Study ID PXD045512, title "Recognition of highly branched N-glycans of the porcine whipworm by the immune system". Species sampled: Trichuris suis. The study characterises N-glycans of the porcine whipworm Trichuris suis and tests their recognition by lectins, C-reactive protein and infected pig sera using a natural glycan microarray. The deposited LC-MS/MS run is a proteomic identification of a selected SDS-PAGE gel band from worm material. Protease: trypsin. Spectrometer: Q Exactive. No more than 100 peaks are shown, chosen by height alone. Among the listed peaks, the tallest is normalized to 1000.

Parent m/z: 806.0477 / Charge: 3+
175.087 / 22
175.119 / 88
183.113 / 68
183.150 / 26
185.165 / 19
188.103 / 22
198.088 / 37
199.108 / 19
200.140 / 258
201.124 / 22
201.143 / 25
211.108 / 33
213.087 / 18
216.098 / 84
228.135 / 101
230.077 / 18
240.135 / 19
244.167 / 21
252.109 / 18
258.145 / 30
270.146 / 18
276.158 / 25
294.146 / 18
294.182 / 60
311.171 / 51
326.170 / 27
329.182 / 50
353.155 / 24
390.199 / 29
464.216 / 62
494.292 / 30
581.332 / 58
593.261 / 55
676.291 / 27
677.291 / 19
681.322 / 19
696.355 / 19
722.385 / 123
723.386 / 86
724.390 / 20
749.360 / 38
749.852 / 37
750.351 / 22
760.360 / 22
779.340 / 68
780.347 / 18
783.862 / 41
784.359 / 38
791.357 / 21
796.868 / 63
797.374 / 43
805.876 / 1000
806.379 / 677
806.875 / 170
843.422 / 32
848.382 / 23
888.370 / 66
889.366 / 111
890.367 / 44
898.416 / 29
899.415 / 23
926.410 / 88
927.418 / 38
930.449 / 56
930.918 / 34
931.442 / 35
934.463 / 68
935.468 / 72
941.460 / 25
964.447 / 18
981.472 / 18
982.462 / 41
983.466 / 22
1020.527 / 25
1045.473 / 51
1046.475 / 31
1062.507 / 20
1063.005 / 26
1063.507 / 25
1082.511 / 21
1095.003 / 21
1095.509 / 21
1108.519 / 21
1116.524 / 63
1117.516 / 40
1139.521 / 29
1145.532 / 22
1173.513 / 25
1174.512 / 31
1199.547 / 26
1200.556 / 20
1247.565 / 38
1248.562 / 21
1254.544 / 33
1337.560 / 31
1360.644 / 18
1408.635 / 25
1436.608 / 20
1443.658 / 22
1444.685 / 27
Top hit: NTIFTNVAETADGGVFWEGMEK
Confidence: 0.90
Not ruled out: none
Molecular formula: C107H158N26O36S
Theoretical neutral mass: 2415.1053 Da
Mass error: +6.6 ppm
Share of listed intensity explained: 13%
Backbone bonds with an ion: 10 of 21
Source protein: phosphoenolpyruvate carboxykinase (GTP) (M513_02015, A0A085MIT4)
Position in protein: 387-408
Taxon: Trichuris suis
Measured neutral mass: 2415.121 Da
Fragment assignments: 276.158: y2, 464.216: y4, 593.261: y5, 779.340: y6, 926.410: y7, 1082.511: y9, 1139.521: y10, 1254.544: y11, 216.098: b2, 329.182: b3, 258.145: y2-18, 1408.635: y13-18, 198.088: b2-18, 311.171: b3-18, 188.103: a2, 230.077: int(DGG), 780.347: y6 13C, 927.418: y7 13C